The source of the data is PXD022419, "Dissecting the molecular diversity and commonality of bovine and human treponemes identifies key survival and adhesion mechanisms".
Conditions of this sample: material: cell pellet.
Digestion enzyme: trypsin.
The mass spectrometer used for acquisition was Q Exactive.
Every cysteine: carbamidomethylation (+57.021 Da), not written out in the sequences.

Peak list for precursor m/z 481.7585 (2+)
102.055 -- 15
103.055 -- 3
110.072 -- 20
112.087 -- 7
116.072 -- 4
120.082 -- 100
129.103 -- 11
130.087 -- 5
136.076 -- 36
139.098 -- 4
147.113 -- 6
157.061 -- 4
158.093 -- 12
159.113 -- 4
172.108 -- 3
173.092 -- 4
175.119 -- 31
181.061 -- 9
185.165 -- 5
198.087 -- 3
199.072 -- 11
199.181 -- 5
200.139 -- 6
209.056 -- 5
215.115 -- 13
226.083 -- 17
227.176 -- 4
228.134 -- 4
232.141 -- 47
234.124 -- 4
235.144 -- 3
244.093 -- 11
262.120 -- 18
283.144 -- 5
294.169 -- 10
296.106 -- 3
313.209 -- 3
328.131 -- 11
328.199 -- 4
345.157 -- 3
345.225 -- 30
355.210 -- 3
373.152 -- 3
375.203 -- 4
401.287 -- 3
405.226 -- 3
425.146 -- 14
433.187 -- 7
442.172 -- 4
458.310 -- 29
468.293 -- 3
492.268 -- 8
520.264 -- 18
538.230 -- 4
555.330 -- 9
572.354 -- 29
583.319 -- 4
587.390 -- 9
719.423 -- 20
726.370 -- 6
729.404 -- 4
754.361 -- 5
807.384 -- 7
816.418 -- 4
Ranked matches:
- ENFNLIGR: very high, 99%
PTMs: none | Mass error: +4.5 ppm | Share of listed intensity explained: 60% | Bonds covered: 6 of 7 | Source protein: Alkyl hydroperoxide reductase C (ahpC, A0A0B7GXQ1) | Residues: 2-9
Matched peaks: 102.055 [a(1)], 112.087 [R-NH3 immonium], 120.082 [F immonium], 158.093 [y(1)-NH3], 175.119 [y(1)], 199.181 [LI-CO internal], 200.139 [NL-CO internal], 215.115 [y(2)-NH3], 226.083 [b(2)-H2O], 227.176 [LI internal], 228.134 [NL internal], 232.141 [y(2)], 234.124 [NF-CO internal], 244.093 [b(2)], 262.120 [NF internal], 328.199 [y(3)-NH3], 345.225 [y(3)], 373.152 [b(3)-H2O], 375.203 [FNL internal], 458.310 [y(4)], 555.330 [y(5)-NH3], 572.354 [y(5)], 719.423 [y(6)]
Looks chimeric with: RHPEYAVSVLLR, charge 3, m/z 480.61; its peaks: 294.169 [b(2)], 401.287 [y(3)], 520.264 [b(4)], 587.390 [y(5)], 754.361 [b(6)]